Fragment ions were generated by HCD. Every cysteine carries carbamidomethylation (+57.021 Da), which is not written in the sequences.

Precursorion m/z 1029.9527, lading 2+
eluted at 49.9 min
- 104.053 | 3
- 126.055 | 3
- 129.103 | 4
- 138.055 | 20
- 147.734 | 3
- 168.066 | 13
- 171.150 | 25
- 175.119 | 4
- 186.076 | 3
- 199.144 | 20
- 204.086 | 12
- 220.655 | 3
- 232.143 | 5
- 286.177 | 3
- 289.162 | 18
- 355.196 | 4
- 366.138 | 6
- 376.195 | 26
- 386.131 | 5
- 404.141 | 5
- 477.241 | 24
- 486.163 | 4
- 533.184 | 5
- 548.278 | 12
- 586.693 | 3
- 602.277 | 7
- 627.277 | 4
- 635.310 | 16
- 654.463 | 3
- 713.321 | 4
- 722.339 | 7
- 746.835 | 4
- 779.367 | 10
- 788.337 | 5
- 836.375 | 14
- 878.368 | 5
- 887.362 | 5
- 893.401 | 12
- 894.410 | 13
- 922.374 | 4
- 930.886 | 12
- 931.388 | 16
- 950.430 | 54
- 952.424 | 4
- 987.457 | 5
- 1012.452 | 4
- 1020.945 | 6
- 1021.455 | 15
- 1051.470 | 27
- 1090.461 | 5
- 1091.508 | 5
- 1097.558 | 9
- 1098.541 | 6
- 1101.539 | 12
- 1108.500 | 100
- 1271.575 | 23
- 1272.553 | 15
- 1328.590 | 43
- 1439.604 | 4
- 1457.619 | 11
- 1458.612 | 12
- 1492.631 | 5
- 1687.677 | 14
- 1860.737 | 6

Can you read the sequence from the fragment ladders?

The precursor appears at m/z 1029.9527 with charge 2+; its neutral mass is 2057.891 Da.

From the C-terminus, the y series, with water plus one proton (19.018) as its origin:
y1 175.119: +156.101 = R
y2 232.143: +57.024 = G
y3 289.162: +57.019 = G
y4 376.195: +87.033 = S
y5 477.241: +101.046 = T
y6 548.278: +71.037 = A
y7 635.310: +87.032 = S
y8 722.339: +87.029 = S
y9 779.367: +57.028 = G
y10 836.375: +57.008 = G
y11 893.401: +57.026 = G
y12 950.430: +57.029 = G
y13 1051.470: +101.040 = T
y14 1108.500: +57.030 = G
y15 1271.575: +163.075 = Y
y16 1328.590: +57.015 = G
y17 1457.619: +129.029 = E
y? 1860.737: +403.118 = a gap, left open
The whole peptide (MH+) lies 198.16 above the last y ion, matching a gap, left open

b ions: N-terminus first, starting mass one proton (1.007):
b2 199.144: +198.137 = perhaps V + V
b3 286.177: +87.033 = S
b? 602.277: +316.100 = a gap, left open
b? 788.337: +186.060 = possibly W, or A + D, or E + G

So far the sequence reads [198.137]S[316.100]EGYGTGGGGSSATSGGR, with masses in place of the unread parts.

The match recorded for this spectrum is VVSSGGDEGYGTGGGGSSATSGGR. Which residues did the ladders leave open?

198.137 Da is VV, whose residues add up to 198.137.
316.100 Da is SGGD, whose residues add up to 316.102.
Calculated mass 2057.889 Da; observed 2057.891 Da.

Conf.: 99%
Explained peaks:
| m/z | ion |
|---|---|
| 1108.50 | y14 |
| 950.43 | y12 |
| 1328.59 | y16 |
| 1051.47 | y13 |
| 376.20 | y4 |
| 171.15 | a2 |
| 477.24 | y5 |
| 1271.58 | y15 |
| 199.14 | b2 |
| 289.16 | y3 |
| 931.39 | y22^2 isotope |
| 635.31 | y7 |
| 1021.46 | precursor-NH3^2 |
| 836.38 | y10 |
| 1458.61 | y17 isotope |
| 548.28 | y6 |
| 930.89 | y22^2 |
| 893.40 | y11 |
| 1457.62 | y17 |
| 779.37 | y9 |
| 722.34 | y8 |
| 602.28 | b7 |
| 1860.74 | y22 |
| 1020.95 | precursor-H2O^2 |
| 887.36 | y21^2 |
| 878.37 | y21-H2O^2 |
| 788.34 | b9 |
| 232.14 | y2 |
| 922.37 | y22-NH3^2 |
| 1439.60 | y17-H2O |
| 175.12 | y1 |
| 355.20 | b4-H2O |
| 627.28 | y15-H2O^2 |
| 713.32 | b8-H2O |
| 286.18 | b3 |